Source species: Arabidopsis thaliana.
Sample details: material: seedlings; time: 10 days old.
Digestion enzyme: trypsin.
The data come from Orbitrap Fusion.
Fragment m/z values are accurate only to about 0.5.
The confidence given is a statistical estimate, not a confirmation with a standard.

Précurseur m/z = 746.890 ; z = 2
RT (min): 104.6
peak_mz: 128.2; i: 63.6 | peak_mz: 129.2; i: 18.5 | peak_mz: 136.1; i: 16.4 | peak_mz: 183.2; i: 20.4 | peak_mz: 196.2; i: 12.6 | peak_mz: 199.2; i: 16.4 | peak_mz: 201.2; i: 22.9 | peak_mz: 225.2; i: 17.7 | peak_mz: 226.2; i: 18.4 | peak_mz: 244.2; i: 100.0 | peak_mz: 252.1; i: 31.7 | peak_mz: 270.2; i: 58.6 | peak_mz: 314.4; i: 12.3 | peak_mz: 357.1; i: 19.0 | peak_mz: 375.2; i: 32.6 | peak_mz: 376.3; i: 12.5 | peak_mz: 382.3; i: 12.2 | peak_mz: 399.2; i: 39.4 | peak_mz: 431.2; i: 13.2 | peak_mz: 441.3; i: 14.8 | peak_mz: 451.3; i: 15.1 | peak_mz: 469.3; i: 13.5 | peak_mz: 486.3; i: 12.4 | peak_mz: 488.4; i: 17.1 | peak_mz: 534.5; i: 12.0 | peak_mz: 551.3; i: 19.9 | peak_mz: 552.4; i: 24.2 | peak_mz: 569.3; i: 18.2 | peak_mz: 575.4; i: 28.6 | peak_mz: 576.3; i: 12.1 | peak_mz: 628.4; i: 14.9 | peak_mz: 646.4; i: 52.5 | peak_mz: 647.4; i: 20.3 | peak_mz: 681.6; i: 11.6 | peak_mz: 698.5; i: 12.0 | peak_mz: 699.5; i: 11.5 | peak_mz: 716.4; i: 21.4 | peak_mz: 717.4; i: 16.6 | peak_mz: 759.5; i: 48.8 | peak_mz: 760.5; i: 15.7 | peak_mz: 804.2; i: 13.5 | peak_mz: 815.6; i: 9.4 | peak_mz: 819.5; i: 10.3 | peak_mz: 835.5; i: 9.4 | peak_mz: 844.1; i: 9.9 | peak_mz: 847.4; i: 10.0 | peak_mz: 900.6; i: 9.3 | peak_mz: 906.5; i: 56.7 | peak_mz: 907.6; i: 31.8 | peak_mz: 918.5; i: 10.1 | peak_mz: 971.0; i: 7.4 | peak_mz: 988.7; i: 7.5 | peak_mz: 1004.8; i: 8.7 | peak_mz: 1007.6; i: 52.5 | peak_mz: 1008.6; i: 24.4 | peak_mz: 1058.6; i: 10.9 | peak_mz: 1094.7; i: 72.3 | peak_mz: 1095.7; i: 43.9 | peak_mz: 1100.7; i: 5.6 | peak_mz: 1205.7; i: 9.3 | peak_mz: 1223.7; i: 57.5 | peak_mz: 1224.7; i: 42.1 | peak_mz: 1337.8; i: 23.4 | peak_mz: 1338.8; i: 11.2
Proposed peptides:
#1 (+42.01)-LNESTFIASLMPK [low]
#2 (+42.01)-LNESTFLASLMPK [low]
Annotated peaks, taking the likeliest candidate:
- 128.2: a1
- 226.2: y2-H2O
- 244.2: y2
- 252.1: b2-H2O
- 270.2: b2
- 375.2: y3
- 382.3: b3-NH3
- 399.2: b3
- 469.3: b4-NH3
- 486.3: b4
- 488.4: y4
- 569.3: b5-H2O
- 575.4: y5
- 576.3: y5 isotope
- 628.4: y6-H2O
- 646.4: y6
- 647.4: y6 isotope
- 716.4: b6-H2O
- 759.5: y7
- 760.5: y7 isotope
- 819.5: a7
- 847.4: b7
- 906.5: y8
- 907.6: y8 isotope
- 918.5: b8
- 988.7: b9-NH3
- 1007.6: y9
- 1008.6: y9 isotope
- 1094.7: y10
- 1095.7: y10 isotope
- 1100.7: b10-H2O
- 1205.7: y11-H2O
- 1223.7: y11
- 1224.7: y11 isotope
- 1337.8: y12
- 1338.8: y12 isotope